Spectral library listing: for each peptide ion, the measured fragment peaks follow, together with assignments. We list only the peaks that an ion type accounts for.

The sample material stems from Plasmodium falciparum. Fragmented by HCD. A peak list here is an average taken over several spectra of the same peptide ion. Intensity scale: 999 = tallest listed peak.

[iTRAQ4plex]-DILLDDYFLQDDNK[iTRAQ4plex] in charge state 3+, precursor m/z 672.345
101.07 83 "imm Q"
136.08 798 "imm Y"
145.11 218 "tag ion"
201.12 72 "LD-CO internal"
216.10 48 "QD-CO internal"
229.12 55 "LD internal"
231.06 50 "DD internal"
242.15 83 "LQ internal"
244.09 64 "QD internal"
260.14 153 "b1"
291.22 621 "y1"
344.15 47 "LDD internal"
345.23 54 "a2"
373.19 100 "y5-H2O 2+"
373.22 257 "b2"
388.23 109 "y2-NH3"
405.26 579 "y2"
458.31 94 "a3"
486.31 518 "b3"
520.29 259 "y3"
599.39 249 "b4"
635.31 372 "y4"
714.42 256 "b5"
745.36 100 "y5-H2O"
746.35 259 "y5-NH3"
763.37 254 "y5"
829.45 999 "b6"
876.46 170 "y6"
964.52 149 "a7"
992.51 279 "b7"
P(correct): 0.99

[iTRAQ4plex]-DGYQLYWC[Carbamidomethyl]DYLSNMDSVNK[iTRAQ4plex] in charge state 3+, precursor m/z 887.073
136.08 661 "imm Y"
145.11 187 "tag ion"
159.09 326 "imm W"
183.11 38 "LS-H2O internal"
201.12 63 "LS internal"
202.08 76 "SN internal"
260.14 42 "b1"
276.07 123 "C[Carbamidomethyl]D internal"
291.22 609 "y1"
347.12 43 "WC[Carbamidomethyl] internal"
350.15 72 "YW internal"
388.23 197 "y2-NH3"
405.26 668 "y2"
439.13 119 "C[Carbamidomethyl]DY internal"
452.23 143 "a3"
462.14 103 "WC[Carbamidomethyl]D internal"
480.22 216 "b3"
504.33 235 "y3"
580.29 98 "a4"
591.36 699 "y4"
608.28 999 "b4"
625.21 75 "YWC[Carbamidomethyl]D internal"
688.38 38 "y5-H2O"
693.37 192 "a5"
706.39 495 "y5"
721.36 906 "b5"
837.43 169 "y6"
856.43 143 "a6"
884.43 673 "b6"
934.44 56 "y7-NH3"
951.47 164 "y7"
1021.48 97 "y8-NH3"
1038.50 240 "y8"
1042.52 49 "a7"
1070.51 103 "b7"
P(correct): 0.99

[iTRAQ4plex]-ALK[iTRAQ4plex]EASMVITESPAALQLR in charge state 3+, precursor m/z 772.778
145.11 138 "tag ion"
175.12 144 "y1"
215.14 53 "IT internal"
231.10 74 "TE internal"
240.13 55 "PAA internal"
318.13 64 "TES internal"
365.74 82 "b4 2+"
384.74 171 "y7 2+"
401.26 118 "b5 2+"
416.26 75 "y3"
435.77 158 "b6-H2O 2+"
444.77 492 "b6 2+"
501.29 285 "b7-H2O 2+"
510.29 937 "b7 2+"
529.35 101 "y4"
559.83 999 "b8 2+"
600.38 128 "y5"
616.37 182 "b9 2+"
657.89 254 "b10-H2O 2+"
666.90 86 "b10 2+"
671.42 147 "y6"
722.41 50 "b11-H2O 2+"
730.47 79 "b4"
751.45 48 "y7-NH3"
768.48 775 "y7"
774.93 53 "b12 2+"
801.51 91 "b5"
855.51 493 "y8"
870.53 94 "b6-H2O"
888.54 163 "b6"
984.55 284 "y9"
991.59 54 "a7"
1001.57 137 "b7-H2O"
1019.58 188 "b7"
1085.60 493 "y10"
1118.65 236 "b8"
1198.68 174 "y11"
1231.74 49 "b9"
P(correct): 0.99

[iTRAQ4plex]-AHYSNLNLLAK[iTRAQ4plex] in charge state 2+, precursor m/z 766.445
110.07 442 "imm H"
136.08 62 "imm Y"
145.11 284 "tag ion"
188.15 172 "a1"
200.14 47 "NL-CO internal"
216.15 227 "b1"
228.14 113 "NL internal"
273.14 211 "HY-CO internal"
291.22 913 "y1"
301.13 268 "HY internal"
325.21 206 "a2"
341.22 67 "LNL internal"
353.21 545 "b2"
359.18 45 "b5 2+"
362.25 999 "y2"
415.72 51 "b6 2+"
429.21 60 "SNLN internal"
472.74 207 "b7 2+"
475.34 534 "y3"
488.28 233 "a3"
516.27 235 "b3"
529.28 78 "b8 2+"
585.29 114 "b4-H2O"
588.42 248 "y4"
603.30 76 "b4"
649.87 47 "y10-H2O 2+"
650.37 48 "y10-NH3 2+"
658.88 214 "y10 2+"
685.44 52 "y5-NH3"
699.34 55 "b5-H2O"
702.47 324 "y5"
717.35 260 "b5"
757.44 64 "p-H2O 2+"
757.94 129 "p-NH3 2+"
802.44 54 "a6"
815.55 154 "y6"
830.43 168 "b6"
929.59 158 "y7"
944.47 271 "b7"
999.60 68 "y8-NH3"
1016.63 510 "y8"
1029.56 45 "a8"
1057.56 183 "b8"
1162.67 52 "y9-NH3"
1170.64 69 "b9"
1179.69 290 "y9"
1316.75 102 "y10"
P(correct): 0.99

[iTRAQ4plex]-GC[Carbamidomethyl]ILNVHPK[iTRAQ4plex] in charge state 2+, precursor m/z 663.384
110.07 65 "imm H"
145.11 67 "tag ion"
174.14 19 "a1"
202.13 26 "b1"
235.12 18 "HP internal"
291.22 164 "y1"
334.17 46 "a2"
351.18 10 "NVH internal"
362.16 162 "b2"
370.26 38 "y2-H2O"
388.27 999 "y2"
447.25 81 "a3"
464.26 11 "LNVH internal"
469.75 10 "b7 2+"
475.25 161 "b3"
507.32 35 "y3-H2O"
525.33 83 "y3"
560.34 26 "a4"
588.33 127 "b4"
624.40 20 "y4"
654.38 19 "p-H2O 2+"
654.87 45 "p-NH3 2+"
674.38 25 "a5"
702.37 318 "b5"
738.44 51 "y5"
773.45 32 "a6"
801.44 253 "b6"
851.52 57 "y6"
910.51 38 "a7"
938.50 88 "b7"
964.61 17 "y7"
1124.64 15 "y8"
P(correct): 0.99